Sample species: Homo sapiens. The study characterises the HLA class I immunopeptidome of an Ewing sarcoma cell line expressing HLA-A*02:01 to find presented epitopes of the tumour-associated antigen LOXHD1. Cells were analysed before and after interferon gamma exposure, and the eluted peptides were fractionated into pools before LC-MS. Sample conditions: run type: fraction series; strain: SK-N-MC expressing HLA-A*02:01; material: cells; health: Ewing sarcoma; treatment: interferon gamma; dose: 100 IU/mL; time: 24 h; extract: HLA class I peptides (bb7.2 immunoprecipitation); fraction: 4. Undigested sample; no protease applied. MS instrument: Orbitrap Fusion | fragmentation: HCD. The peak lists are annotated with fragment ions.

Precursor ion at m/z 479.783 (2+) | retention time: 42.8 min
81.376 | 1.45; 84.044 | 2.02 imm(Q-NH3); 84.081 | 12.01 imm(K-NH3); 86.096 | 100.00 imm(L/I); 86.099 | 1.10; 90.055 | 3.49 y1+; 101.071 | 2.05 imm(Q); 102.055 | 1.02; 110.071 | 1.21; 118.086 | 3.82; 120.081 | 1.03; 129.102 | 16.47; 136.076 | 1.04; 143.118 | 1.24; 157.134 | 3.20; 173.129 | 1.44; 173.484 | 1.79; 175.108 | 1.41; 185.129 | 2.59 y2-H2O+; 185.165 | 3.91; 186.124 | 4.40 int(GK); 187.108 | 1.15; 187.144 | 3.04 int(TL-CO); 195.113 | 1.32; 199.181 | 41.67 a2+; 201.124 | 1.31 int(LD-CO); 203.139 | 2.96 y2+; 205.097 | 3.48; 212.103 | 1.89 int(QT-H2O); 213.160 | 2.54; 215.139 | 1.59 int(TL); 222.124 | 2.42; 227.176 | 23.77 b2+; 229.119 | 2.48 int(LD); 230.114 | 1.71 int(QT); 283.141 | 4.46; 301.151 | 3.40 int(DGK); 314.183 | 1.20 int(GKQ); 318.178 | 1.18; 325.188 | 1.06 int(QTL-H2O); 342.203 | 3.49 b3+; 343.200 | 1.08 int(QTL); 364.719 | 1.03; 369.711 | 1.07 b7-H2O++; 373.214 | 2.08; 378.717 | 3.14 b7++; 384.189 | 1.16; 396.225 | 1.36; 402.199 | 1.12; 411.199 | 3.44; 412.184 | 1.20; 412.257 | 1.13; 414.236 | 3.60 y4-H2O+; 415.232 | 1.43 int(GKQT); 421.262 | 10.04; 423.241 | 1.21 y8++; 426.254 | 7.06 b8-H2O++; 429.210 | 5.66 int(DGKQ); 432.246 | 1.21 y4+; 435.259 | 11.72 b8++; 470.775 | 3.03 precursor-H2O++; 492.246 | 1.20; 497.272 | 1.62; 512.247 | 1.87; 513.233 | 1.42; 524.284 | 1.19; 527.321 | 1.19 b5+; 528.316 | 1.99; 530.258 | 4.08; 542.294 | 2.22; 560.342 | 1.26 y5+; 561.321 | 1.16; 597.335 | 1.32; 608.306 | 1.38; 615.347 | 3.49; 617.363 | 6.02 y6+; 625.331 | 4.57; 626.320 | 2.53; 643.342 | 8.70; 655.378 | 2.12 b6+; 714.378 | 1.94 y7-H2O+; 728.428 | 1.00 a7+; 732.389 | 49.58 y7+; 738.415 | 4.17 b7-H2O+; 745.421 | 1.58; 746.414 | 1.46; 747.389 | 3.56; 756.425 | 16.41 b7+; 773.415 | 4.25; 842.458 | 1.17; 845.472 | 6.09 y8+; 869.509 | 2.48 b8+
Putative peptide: LLDGKQTLA
Assignment confidence: 0.99
Modifications: none
Calculated monoisotopic mass: 957.5495 Da
Backbone bonds with an ion: 8 of 8
Protein's organism: Homo sapiens
Precursor neutral mass: 957.551 Da